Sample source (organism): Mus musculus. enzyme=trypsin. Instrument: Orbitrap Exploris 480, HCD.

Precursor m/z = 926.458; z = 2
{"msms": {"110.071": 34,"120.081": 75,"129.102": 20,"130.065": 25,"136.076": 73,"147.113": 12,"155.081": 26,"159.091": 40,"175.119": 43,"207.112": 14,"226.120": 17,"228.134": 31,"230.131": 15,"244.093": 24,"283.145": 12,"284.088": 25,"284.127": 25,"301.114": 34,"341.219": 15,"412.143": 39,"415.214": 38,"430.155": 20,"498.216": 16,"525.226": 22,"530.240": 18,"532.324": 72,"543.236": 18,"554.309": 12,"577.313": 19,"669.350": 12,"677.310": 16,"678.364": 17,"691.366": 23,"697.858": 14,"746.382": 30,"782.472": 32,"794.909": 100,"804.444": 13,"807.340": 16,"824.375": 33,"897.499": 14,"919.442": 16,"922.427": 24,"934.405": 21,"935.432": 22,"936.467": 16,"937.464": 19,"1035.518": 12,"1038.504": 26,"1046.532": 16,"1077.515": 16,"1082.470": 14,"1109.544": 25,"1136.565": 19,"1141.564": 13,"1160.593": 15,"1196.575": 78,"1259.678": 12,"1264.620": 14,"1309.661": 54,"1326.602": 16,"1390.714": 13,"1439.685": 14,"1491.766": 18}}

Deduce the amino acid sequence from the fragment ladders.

The uncharged mass of the precursor at m/z 926.458 (2+) is 1850.901 Da.

For the y series, read from the C-terminus and start from water plus a proton (19.018):
y1 147.113: +128.095 = K
y3 415.214: +268.101 = a gap that could be H + M
y4 530.240: +115.026 = D
y5 677.310: +147.070 = F
y6 824.375: +147.065 = F
y7 937.464: +113.089 = L/I
y8 1038.504: +101.040 = T
y9 1109.544: +71.040 = A
y10 1196.575: +87.031 = S
y11 1309.661: +113.086 = L/I
End of the y ladder to MH+: 542.25 = a stretch that the mass alone does not identify

Take a proton (1.007) as the start and read the b series from the N-terminus:
b 430.155: +429.148 = a stretch that the mass alone does not identify
b 543.236: +113.081 = L/I

The steps fix [429.148]LLSATLFFD[268.101]K, where a mass stands for residues that they leave open. Each L may be isoleucine.

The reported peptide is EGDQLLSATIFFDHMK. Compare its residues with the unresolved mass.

Gap 429.148 -> EGDQ (429.150)
Gap 268.101 -> HM (268.099)
Calculated mass 1850.887 Da; observed 1850.901 Da.

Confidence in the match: 0.90
Fragment matches: y1 = 147.11, y3 = 415.21, y4 = 530.24, y5 = 677.31, y6 = 824.38, y7 = 937.46, y8 = 1038.50, y9 = 1109.54, y10 = 1196.58, y11 = 1309.66, b4 = 430.16, b5 = 543.24, y1-H2O = 129.10, y6-NH3 = 807.34, y7-H2O = 919.44, b3-H2O = 284.09, b4-H2O = 412.14, b5-H2O = 525.23, int GDQ = 301.11, imm H = 110.07, imm F = 120.08